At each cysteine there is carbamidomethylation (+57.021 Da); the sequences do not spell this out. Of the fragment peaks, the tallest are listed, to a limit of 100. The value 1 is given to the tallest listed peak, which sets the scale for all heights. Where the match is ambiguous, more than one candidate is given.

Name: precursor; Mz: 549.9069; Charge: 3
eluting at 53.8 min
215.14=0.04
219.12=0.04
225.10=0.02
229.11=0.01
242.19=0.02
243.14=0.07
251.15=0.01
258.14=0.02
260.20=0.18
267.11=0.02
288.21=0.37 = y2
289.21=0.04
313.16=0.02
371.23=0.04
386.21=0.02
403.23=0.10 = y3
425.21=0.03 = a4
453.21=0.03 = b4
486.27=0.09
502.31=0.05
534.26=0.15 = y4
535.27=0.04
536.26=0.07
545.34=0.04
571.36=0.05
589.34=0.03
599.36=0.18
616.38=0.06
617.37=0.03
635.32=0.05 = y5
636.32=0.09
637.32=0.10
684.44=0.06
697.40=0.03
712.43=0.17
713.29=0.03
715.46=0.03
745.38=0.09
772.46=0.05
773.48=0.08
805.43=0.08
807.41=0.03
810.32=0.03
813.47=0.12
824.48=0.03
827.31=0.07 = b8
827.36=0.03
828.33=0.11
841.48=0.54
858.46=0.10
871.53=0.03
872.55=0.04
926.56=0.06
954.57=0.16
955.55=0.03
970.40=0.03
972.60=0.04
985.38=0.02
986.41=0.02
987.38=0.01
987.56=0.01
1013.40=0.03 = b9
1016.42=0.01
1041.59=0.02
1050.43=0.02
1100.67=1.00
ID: DSLHSDGDWTMDIR
Probability: 90%
Formula: C68H102N20O26S; Calculated mass: 1646.6995 Da; Matched intensity: 15%; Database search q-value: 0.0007; Measured neutral mass: 1646.699 Da

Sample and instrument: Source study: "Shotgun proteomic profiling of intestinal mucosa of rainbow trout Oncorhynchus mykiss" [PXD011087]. The sample analysed here came from Oncorhynchus mykiss. Sample conditions: material: posterior intestinal mucosa; treatment: mock exposure (sterile tryptic soya broth); time: 3 days post exposure; extract: FASP tryptic digest. Peptides were generated by digestion with trypsin. Mass spectrometer used: TripleTOF 5600.